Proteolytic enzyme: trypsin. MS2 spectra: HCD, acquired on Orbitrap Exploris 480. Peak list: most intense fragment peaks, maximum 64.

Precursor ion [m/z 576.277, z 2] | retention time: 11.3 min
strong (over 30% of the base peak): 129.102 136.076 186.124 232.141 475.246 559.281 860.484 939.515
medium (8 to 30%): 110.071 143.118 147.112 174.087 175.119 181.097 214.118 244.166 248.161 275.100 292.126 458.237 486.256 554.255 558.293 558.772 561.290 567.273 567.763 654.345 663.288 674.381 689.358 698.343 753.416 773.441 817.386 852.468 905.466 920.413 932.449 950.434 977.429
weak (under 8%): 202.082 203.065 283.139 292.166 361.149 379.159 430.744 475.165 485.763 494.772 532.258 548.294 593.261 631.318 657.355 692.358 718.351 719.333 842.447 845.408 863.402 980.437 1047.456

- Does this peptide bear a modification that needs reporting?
  The answer is no.

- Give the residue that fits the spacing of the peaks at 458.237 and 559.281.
  The residue mass of threonine (T) is 101.048, which matches the gap of 101.044.

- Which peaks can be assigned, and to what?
  175.12 [y1], 203.07 [b2], 232.14 [y2], 458.24 [y4], 475.25 [y8++], 559.28 [y5], 567.27 [p-H2O++], 567.76 [p-NH3++], 593.26 [b5], 920.41 [b8], 932.45 [y8-NH3], 977.43 [b9]

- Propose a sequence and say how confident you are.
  {"SDSFRTPEGR": 0.99}
Likely also present: NVSVVYKDTK (2+, m/z 576.82): 147.11 [y1], 214.12 [b2], 248.16 [y2], 654.35 [y5], 753.42 [y6], 905.47 [b8], 939.52 [y8]